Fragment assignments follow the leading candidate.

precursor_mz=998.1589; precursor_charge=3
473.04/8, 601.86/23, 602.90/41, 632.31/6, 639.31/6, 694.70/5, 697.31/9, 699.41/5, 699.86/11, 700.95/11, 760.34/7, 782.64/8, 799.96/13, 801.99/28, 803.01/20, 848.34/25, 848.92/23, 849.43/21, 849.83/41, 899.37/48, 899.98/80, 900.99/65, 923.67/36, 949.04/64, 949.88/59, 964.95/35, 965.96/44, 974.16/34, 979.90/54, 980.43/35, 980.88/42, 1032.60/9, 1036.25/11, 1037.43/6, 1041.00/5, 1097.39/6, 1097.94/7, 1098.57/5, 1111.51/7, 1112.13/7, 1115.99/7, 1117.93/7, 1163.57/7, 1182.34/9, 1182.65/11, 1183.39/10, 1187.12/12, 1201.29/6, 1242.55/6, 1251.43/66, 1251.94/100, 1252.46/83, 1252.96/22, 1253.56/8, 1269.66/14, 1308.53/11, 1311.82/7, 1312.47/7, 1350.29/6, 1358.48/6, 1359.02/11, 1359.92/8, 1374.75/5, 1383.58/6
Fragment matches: y5 at 632.31; y10 at 1182.65; y22++ at 1251.94; y24++ +TI at 1359.02; b15++ at 849.83; y23++ or b12-H2O at 1308.53
ID: FETIPLAEDPGRENQISAYTQTLQDR
Confidence in the match: highly likely
Explained intensity: 13%
Cleavages seen: 5 of 25
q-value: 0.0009
Protein: Autophagy-related protein 11 (ATG11, Q12527)
Protein positions: 862-887
Species: Saccharomyces cerevisiae
Neutral mass: 2991.455 Da
Order not fixed by the main ion series: F1-E2, T3-I4, P5-Q15, S17-Q21, T22-R26

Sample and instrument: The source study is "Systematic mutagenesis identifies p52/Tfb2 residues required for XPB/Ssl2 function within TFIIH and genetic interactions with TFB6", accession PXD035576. The sample comes from Saccharomyces cerevisiae. Experimental condition: material: Rad3-protein A immunoprecipitate (TFIIH) from whole-cell extract; medium: CSM minus leucine; extract: IgG pull-down, TEV elution, trypsin digest. Proteins were proteolysed with trypsin. The experiment used Orbitrap Eclipse as its mass spectrometer. Expect fragment mass errors of up to 0.5 m/z.